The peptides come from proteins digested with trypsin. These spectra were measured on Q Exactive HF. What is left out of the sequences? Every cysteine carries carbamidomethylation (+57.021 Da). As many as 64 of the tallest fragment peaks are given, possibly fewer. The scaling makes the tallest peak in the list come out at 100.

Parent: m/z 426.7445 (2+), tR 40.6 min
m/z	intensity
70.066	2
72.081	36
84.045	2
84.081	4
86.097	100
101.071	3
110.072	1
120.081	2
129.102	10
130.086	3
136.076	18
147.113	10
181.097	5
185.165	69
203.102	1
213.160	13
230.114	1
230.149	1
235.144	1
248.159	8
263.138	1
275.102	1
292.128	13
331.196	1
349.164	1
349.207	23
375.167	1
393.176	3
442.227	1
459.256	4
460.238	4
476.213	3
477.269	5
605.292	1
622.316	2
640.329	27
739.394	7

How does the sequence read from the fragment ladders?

The precursor is at m/z 426.7445, its charge is 2+, and its neutral mass is 851.474 Da.

y ions read from the C-terminal end; the starting point is water plus a proton (19.018):
y1 147.113: +128.095 = K
y2 248.159: +101.046 = T
y3 349.207: +101.048 = T
y4 477.269: +128.062 = Q
y5 640.329: +163.060 = Y
y6 739.394: +99.065 = V
The last y ion falls 113.09 short of MH+, which corresponds to L/I

The spectrum matches LVYQTTK, whose calculated mass is 851.475 Da. The masses do not tell L from I, so that choice is not read from the ladders.

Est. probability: 99%
Annotation: 72.081 = imm. V; 84.045 = imm. Q-NH3; 84.081 = imm. K-NH3; 86.097 = imm. L/I; 101.071 = imm. Q; 129.102 = y1-H2O; 130.086 = y1-NH3; 136.076 = imm. Y; 147.113 = y1; 185.165 = a2; 203.102 = internal TT; 213.160 = b2; 230.114 = internal QT; 230.149 = y2-H2O; 235.144 = internal VY-CO; 248.159 = y2; 263.138 = internal VY; 292.128 = internal YQ; 331.196 = y3-H2O; 349.207 = y3; 375.167 = internal YQT-H2O; 393.176 = internal YQT; 459.256 = y4-H2O; 460.238 = y4-NH3; 477.269 = y4; 622.316 = y5-H2O; 640.329 = y5; 739.394 = y6